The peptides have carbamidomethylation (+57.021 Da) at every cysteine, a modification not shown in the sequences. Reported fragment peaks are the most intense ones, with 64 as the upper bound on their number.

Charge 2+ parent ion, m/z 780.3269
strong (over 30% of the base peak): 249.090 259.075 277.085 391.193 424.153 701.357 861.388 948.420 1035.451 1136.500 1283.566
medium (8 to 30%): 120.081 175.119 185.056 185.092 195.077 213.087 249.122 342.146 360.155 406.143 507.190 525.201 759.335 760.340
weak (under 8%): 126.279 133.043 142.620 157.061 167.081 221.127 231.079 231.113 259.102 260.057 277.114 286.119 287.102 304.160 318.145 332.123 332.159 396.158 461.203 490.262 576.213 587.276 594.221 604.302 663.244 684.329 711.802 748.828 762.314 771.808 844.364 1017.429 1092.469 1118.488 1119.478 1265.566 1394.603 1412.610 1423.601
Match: M[+15.9949]EFTSSCPNVSER
How sure: firm, 99%
Chemical formula: C62H98N18O25S2 | Intensity explained: 87% | Protein's organism: Bos taurus
Peak labels: 175.119 y1; 304.160 y2; 391.193 y3; 490.262 y4; 604.302 y5; 701.357 y6; 861.388 y7; 948.420 y8; 1035.451 y9; 1136.500 y10; 1283.566 y11; 1412.610 y12; 277.085 b2; 424.153 b3; 525.201 b4; 587.276 y5-NH3; 684.329 y6-NH3; 844.364 y7-NH3; 1118.488 y10-H2O; 1119.478 y10-NH3; 1265.566 y11-H2O; 1394.603 y12-H2O; 213.087 b2-CH4SO; 259.075 b2-H2O; 360.155 b3-CH4SO; 406.143 b3-H2O; 461.203 b4-CH4SO; 507.190 b4-H2O; 594.221 b5-H2O; 249.090 a2; 396.158 a3; 771.808 precursor-NH3++; 221.127 int. FT-CO; 231.113 int. FT-H2O; 249.122 int. FT; 120.081 F immonium; 133.043 C(cam) immonium

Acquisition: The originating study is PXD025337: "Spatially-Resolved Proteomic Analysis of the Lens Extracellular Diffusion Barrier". This sample is of Bos taurus origin. Recorded for this sample: material: lens cortex (laser capture microdissected). The digest was prepared with trypsin. The instrument in this experiment was Q Exactive Plus; ions were fragmented by HCD.